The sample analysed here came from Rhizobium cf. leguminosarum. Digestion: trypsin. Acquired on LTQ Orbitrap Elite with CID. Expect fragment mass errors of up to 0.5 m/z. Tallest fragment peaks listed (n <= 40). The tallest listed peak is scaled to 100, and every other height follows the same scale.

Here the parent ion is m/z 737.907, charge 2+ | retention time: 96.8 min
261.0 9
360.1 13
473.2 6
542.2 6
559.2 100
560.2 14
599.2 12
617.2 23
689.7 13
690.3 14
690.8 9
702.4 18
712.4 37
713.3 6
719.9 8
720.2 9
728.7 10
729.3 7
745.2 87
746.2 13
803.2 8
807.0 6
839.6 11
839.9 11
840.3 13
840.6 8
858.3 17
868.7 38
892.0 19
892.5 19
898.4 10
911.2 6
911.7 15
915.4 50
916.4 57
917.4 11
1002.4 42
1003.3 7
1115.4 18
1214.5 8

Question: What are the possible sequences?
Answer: IFVLSGIWPGTER
Confidence: confident, 99%

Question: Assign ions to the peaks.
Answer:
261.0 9 [b2]
360.1 13 [b3]
473.2 6 [b4]
542.2 6 [b5-H2O]
559.2 100 [y5]
560.2 14 [b5]
599.2 12 [b6-H2O]
617.2 23 [b6]
689.7 13 [?]
690.3 14 [?]
690.8 9 [?]
702.4 18 [a7]
712.4 37 [b7-H2O]
713.3 6 [b7-H2O isotope]
719.9 8 [?]
720.2 9 [?]
728.7 10 [prec-H2O^2+]
729.3 7 [?]
745.2 87 [y6]
746.2 13 [y6 isotope]
803.2 8 [?]
807.0 6 [?]
839.6 11 [?]
839.9 11 [?]
840.3 13 [y7-H2O]
840.6 8 [?]
858.3 17 [y7]
868.7 38 [?]
892.0 19 [?]
892.5 19 [?]
898.4 10 [b8-H2O]
911.2 6 [?]
911.7 15 [?]
915.4 50 [y8]
916.4 57 [b8]
917.4 11 [b8 isotope]
1002.4 42 [y9]
1003.3 7 [y9 isotope]
1115.4 18 [y10]
1214.5 8 [y11]